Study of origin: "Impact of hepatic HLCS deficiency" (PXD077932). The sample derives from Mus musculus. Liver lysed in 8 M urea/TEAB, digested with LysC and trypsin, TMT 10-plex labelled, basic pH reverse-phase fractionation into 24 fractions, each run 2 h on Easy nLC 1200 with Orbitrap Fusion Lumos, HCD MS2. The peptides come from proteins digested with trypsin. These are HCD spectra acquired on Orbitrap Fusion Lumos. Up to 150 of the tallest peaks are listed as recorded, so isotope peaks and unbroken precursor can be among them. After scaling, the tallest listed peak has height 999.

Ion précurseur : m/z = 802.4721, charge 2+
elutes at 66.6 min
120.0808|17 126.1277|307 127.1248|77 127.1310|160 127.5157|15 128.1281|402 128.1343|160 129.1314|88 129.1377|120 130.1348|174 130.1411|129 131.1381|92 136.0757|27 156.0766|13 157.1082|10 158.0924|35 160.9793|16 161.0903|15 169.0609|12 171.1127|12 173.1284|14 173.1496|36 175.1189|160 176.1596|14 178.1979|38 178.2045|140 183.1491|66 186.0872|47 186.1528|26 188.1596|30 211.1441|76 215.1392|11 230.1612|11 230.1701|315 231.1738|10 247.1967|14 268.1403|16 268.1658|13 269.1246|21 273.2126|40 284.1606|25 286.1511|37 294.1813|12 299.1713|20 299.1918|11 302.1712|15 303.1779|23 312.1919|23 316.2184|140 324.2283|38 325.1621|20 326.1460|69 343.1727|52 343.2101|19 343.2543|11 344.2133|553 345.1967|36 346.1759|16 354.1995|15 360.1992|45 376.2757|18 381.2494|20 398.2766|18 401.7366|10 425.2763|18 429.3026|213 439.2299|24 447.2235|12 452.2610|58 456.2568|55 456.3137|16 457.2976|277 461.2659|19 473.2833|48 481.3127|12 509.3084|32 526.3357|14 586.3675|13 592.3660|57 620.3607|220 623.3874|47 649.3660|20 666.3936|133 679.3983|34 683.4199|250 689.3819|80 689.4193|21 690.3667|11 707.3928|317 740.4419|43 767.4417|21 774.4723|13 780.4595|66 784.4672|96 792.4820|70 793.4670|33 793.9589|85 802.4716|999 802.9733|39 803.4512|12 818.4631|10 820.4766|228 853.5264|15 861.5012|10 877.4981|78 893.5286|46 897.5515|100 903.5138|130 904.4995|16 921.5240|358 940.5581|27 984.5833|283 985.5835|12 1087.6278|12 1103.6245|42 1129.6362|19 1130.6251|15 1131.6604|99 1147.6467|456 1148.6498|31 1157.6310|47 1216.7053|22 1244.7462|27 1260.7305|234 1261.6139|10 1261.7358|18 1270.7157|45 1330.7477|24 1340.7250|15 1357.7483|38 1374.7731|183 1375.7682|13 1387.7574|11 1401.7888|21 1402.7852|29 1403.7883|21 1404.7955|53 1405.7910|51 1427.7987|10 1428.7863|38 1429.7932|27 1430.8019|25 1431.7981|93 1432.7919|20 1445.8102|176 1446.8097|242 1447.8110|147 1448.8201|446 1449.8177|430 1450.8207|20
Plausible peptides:
  (tmt)-NIYSLTPLLGQR | 0.99
Modifications: a TMT 6/10/11-plex tag on the N-terminus
Molecular formula: C70[13C]4H123N18[15N]O20
Mass error: +0.0 ppm
Explained intensity: 71%
Precursor neutral mass: 1602.930 Da
Residues whose order the peaks leave open: none
Fragment ions:
- parent^2, 802.4716
- b1, 344.2133
- y10, 1147.6467
- reporter, 128.1281
- b6, 921.5240
- b4, 707.3928
- intact tag, 230.1701
- reporter, 126.1277
- y9, 984.5833
- b2, 457.2976
- y6, 683.4199
- y11, 1260.7305
- b5, 820.4766
- b3, 620.3607
- a2, 429.3026
- reporter, 130.1348
- y1, 175.1189
- reporter, 127.1310
- reporter, 128.1343
- a1, 316.2184
- y6-NH3, 666.3936
- b6-H2O, 903.5138
- reporter, 130.1411
- reporter, 129.1377
- y8, 897.5515
- b8, 1131.6604
- y7, 784.4672
- reporter, 131.1381
- reporter, 129.1314
- parent-NH3^2, 793.9589
- b4-H2O, 689.3819
- reporter, 127.1248
- int. PL, 211.1441
- a5, 792.4820
- int. PL-CO, 183.1491
- a3, 592.3660
- y4-NH3, 456.2568
- y3-NH3, 343.1727
- y4, 473.2833
- int. GQ, 186.0872
- a6, 893.5286
- y3, 360.1992
- parent^2 13C, 802.9733
- int. PLL, 324.2283
- y2-NH3, 286.1511
- y1-NH3, 158.0924
- a4, 679.3983
- parent-H2O^2, 793.4670
- int. PLLGQ, 509.3084
- y10 13C, 1148.6498
- b9, 1244.7462
- imm. Y, 136.0757
- int. SLT-H2O, 284.1606
- y2, 303.1779
- int. LTP, 312.1919
- y7-NH3, 767.4417
- int. LGQ, 299.1713
- int. PLLG, 381.2494
- y10-H2O, 1129.6362
- int. LTPL, 425.2763
- y11 13C, 1261.7358
- b6-NH3, 904.4995
- y10-NH3, 1130.6251
- int. SLT, 302.1712
- y5, 586.3675
- y9 13C, 985.5835
- int. LG, 171.1127
- int. LTP-H2O, 294.1813
- b4-NH3, 690.3667
- int. LT, 215.1392
- intact tag 13C, 231.1738
- y1-H2O, 157.1082